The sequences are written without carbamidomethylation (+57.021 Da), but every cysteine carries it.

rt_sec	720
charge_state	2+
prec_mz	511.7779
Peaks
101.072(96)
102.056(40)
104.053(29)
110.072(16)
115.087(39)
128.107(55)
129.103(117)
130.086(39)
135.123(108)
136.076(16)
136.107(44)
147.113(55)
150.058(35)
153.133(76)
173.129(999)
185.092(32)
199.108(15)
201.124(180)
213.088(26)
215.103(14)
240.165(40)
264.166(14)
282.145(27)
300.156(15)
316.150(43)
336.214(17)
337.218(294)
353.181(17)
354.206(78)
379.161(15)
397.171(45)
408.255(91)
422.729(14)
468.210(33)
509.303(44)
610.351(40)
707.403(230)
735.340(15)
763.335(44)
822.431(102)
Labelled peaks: 153.133 = y1+, 240.165 = y2+, 337.218 = y3+, 408.255 = y4+, 509.303 = y5+, 610.351 = y6+, 707.403 = y7+, 354.206 = y7++, 822.431 = y8+, 201.124 = b2+, 316.150 = b3+, 135.123 = y1-H2O+, 136.107 = y1-NH3+, 173.129 = a2+, 185.092 = int(PS), 199.108 = int(PT), 213.088 = int(DP), 215.103 = int(VD), 282.145 = int(PTT-H2O), 300.156 = int(PTT)
Top candidate: TVDPTTAPSK[Label:13C(6)]
Conf.: 99%
Formula: C37[13C]6H73N11O17; Monoisotopic mass: 1021.5387 Da; Share of listed intensity explained: 77%; Source protein: Lysophosphatidic acid phosphatase type 6 (Acp6, Q8BP40); Protein positions: 307-316; Organism: Mus musculus; Observed mass: 1021.541 Da

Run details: The sample originates from Mus musculus. The sample: treatment: germ-free. Digest: trypsin. Fragmentation: HCD.